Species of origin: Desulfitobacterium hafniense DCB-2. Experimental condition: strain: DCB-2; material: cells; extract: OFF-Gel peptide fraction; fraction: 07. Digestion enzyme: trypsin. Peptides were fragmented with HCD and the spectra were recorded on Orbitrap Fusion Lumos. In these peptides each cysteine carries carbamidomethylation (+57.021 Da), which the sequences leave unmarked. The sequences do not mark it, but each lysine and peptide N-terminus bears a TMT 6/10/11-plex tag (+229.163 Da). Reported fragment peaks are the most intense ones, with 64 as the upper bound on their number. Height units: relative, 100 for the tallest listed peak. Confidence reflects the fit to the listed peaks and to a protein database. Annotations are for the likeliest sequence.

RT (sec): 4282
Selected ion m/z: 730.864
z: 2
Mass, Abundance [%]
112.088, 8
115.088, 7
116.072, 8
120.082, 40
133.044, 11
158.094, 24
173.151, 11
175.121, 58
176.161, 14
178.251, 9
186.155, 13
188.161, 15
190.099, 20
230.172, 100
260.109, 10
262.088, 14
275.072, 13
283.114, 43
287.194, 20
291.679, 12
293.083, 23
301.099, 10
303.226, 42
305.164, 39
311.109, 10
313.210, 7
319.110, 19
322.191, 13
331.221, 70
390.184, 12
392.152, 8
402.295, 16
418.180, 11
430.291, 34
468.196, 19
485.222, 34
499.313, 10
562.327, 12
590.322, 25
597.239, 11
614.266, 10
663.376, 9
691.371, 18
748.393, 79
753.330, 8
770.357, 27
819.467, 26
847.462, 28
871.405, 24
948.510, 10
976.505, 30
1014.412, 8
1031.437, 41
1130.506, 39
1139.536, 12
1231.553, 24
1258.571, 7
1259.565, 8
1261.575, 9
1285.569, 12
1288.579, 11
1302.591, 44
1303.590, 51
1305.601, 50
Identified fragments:
y1 +R: 175.121
y2 +F: 322.191
y3 +M(+31.99): 485.222
y4 +E: 614.266
y6 +GV: 770.357
y7 +T: 871.405
y8 +C: 1031.437
y9 +V: 1130.506
b1 +T: 331.221
b2 +V: 430.291
b3 +C: 590.322
b4 +T: 691.371
b5 +G: 748.393
b6 +V: 847.462
b7 +E: 976.505
b8 +M(+31.99): 1139.536
y1-NH3: 158.094
y2-NH3: 305.164
y3-NH3: 468.196
y4-NH3: 597.239
y6-NH3: 753.330
y8-NH3: 1014.412
a1: 303.226
a2: 402.295
a3: 562.327
a4: 663.376
a6: 819.467
a7: 948.510
internal VC: 260.109
internal CT: 262.088
internal EM(+31.99)-H2O: 275.072
internal M(+31.99)F-CO: 283.114
internal EM(+31.99): 293.083
internal CTG-H2O: 301.099
internal M(+31.99)F: 311.109
internal CTG: 319.110
internal VEM(+31.99): 392.152
internal VCTG: 418.180
R-NH3 immonium: 112.088
F immonium: 120.082
C(cam) immonium: 133.044
tag ion: 230.172
Call: TVCTGVEM(+31.99)FR
Confidence in the match: 90%
Formula: C58[13C]4H102N15[15N]O20S2
Protein match: Elongation factor Tu (tuf, B8G1W4)
Species: Desulfitobacterium hafniense
Residues whose order the peaks leave open: none